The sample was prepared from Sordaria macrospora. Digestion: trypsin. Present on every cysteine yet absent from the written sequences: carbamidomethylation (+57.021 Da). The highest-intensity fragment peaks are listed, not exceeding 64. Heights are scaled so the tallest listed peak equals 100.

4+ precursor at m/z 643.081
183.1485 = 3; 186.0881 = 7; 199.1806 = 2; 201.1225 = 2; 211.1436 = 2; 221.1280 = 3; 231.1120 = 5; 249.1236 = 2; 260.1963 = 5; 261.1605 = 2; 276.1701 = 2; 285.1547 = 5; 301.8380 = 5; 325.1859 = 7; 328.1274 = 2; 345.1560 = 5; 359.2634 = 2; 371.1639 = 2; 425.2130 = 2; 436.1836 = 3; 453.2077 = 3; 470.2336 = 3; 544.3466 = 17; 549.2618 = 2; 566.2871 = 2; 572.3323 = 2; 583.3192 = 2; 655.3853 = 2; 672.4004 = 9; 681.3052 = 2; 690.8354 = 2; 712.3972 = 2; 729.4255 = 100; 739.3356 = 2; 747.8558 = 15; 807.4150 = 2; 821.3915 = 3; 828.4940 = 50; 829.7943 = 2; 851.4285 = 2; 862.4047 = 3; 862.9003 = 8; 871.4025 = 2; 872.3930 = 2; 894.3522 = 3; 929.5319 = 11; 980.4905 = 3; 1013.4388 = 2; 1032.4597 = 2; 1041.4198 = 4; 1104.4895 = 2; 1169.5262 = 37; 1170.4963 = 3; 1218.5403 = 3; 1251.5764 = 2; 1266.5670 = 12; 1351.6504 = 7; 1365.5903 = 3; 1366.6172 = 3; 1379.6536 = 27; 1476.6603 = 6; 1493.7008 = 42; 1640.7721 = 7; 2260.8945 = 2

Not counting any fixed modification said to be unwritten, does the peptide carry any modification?
No modifications to list.

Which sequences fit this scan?
KFDASYDRGEPLNFTVGQGQVIK 99%

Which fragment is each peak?
183.15: internal PL-CO | 186.09: internal GQ | 201.12: internal TV | 211.14: internal PL | 221.13: internal FT-CO | 231.11: internal FT-H2O | 249.12: internal FT | 260.20: y2 | 276.17: b2 | 285.15: internal VGQ | 325.19: internal PLN | 359.26: y3 | 371.16: internal GQGQ | 544.35: y5 | 549.26: b5 | 655.39: y6-NH3 | 672.40: y6 | 712.40: y7-NH3 | 729.43: y7 | 828.49: y8 | 862.40: b15-H2O 2+ | 862.90: b15-NH3 2+ | 871.40: b15 2+ | 929.53: y9 | 1169.53: b10 | 1266.57: b11 | 1379.65: b12 | 1476.66: b13-NH3 | 1493.70: b13 | 1640.77: b14

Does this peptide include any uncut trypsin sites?
It contains 2, located after K1 and R8.